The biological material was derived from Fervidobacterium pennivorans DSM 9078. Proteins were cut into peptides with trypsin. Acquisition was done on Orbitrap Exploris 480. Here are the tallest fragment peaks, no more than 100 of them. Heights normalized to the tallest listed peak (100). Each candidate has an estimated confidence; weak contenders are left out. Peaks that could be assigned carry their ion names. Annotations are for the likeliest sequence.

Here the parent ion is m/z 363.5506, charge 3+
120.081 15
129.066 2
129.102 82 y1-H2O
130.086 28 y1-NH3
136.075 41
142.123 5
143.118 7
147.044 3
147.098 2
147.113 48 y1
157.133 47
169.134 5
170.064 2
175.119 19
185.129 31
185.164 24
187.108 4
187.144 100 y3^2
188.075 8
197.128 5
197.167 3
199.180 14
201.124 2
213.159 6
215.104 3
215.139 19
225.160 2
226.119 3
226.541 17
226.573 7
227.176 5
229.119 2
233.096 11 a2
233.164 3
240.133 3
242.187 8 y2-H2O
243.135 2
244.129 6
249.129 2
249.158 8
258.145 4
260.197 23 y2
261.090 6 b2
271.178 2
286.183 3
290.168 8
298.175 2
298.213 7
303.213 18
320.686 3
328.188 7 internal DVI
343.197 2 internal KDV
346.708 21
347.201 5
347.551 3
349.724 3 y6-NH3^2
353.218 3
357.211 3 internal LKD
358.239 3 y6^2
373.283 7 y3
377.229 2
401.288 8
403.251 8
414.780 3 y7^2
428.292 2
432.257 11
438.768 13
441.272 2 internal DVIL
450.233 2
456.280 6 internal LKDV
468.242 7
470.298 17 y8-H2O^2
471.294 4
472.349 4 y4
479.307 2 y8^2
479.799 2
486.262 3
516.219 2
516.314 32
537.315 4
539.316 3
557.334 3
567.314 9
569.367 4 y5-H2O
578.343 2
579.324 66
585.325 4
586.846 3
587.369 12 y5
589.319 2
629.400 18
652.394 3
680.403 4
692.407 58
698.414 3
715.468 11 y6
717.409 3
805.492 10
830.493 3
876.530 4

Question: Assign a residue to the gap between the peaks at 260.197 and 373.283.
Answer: The gap amounts to 113.086; the matching residue is leucine or isoleucine (L/I) at residue mass 113.084.

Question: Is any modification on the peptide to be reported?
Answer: Negative.

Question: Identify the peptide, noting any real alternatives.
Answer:
  MELKDVILK (prob. 99%)